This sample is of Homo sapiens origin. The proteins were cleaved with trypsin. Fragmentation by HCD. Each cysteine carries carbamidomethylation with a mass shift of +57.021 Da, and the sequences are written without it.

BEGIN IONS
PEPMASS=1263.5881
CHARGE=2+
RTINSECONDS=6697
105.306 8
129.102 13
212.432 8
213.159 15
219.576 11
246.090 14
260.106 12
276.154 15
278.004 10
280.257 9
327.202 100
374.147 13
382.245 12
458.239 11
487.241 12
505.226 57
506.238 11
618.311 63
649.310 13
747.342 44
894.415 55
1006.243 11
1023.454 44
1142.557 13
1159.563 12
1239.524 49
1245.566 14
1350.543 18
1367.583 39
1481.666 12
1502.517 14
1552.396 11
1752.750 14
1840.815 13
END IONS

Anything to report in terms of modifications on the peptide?
No, none.

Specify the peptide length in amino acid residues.
22 residues.

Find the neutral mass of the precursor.
That works out to 2525.162 Da: (m/z − 1.00728) × 2.

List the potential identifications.
LVNMQTSGSQIQSEEFELNDEK [0.99]

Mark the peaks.
y2 +EK at 276.154; y4 +ND at 505.226; y5 +L at 618.311; y6 +E at 747.342; y7 +F at 894.415; y8 +E at 1023.454; y10 +SE at 1239.524; y11 +Q at 1367.583; y15 at 1752.750; b2 +LV at 213.159; b3 +N at 327.202; b4 +M at 458.239; b11 at 1159.563; y1-H2O at 129.102; y3-NH3 at 374.147; y11-NH3 at 1350.543; b11-NH3 at 1142.557; internal NM at 246.090; internal MQ at 260.106

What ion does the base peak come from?
m/z 327.202: b3, the first 3 residues (LVN), charge 1+.

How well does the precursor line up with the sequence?
With a calculated m/z of 1263.5869, the error comes to +1.0 ppm.

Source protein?
Phosphatidylcholine translocator ABCB4 (ABCB4, P21439), residues 627 to 648.